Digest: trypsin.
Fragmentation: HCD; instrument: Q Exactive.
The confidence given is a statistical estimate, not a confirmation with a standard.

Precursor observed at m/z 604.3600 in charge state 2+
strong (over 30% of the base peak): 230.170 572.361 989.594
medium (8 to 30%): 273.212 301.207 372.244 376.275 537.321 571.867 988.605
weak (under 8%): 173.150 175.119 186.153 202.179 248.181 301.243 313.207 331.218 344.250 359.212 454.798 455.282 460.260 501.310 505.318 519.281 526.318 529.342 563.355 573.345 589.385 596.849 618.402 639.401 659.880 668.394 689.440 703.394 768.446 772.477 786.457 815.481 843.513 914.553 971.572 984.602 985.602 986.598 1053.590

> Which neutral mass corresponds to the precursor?
Using (m/z − 1.00728) × 2, the mass is 1206.705 Da.

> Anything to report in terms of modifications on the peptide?
Yes, record a TMT 6/10/11-plex tag on the N-terminus, oxidation on M3 and a TMT 6/10/11-plex tag on K7.

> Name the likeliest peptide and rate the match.
(+229.16)-AAM(+15.99)ALEK(+229.16) 99%

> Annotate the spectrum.
whole tag	230.170
a1	273.212
b1	301.207
a2	344.250
b2	372.244
y1	376.275
b3-CH4SO	455.282
y2	505.318
b3	519.281
b4-CH4SO	526.318
precursor-CH4SO++	572.361
y3	618.402
b5-CH4SO	639.401
y4	689.440
b5	703.394
b6-CH4SO	768.446
y5-CH4SO	772.477
y6-CH4SO	843.513

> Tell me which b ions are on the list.
b1, b2, b3 and b5.

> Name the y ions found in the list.
y1, y2, y3 and y4.

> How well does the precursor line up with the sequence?
m/z calculated: 604.3597. Resulting error: +0.5 ppm.